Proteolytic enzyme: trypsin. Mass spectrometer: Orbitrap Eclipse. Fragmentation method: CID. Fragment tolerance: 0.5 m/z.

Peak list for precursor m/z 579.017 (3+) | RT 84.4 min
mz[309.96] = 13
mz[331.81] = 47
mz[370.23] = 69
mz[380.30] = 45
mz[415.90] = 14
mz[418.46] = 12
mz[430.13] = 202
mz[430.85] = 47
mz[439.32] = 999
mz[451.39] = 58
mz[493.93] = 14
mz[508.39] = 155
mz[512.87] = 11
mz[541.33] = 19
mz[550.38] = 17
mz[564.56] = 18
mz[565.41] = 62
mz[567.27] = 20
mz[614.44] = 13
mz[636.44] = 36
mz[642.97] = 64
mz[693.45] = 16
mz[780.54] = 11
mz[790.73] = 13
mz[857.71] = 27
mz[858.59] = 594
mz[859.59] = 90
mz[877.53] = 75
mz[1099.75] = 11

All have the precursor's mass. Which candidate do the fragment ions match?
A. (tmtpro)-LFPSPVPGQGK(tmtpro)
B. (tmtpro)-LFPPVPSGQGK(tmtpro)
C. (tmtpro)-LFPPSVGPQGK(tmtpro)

Best fit: B

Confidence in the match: 99%
Peak labels: 451.39 y1, 508.39 y2, 636.44 y3, 693.45 y4, 780.54 y5, 877.53 y6, 439.32 y6++, 565.41 b2, 331.81 b3++, 380.30 b4++, 858.59 b5, 430.13 b5++, 1099.75 b8, 642.97 b10++, 859.59 b5 isotope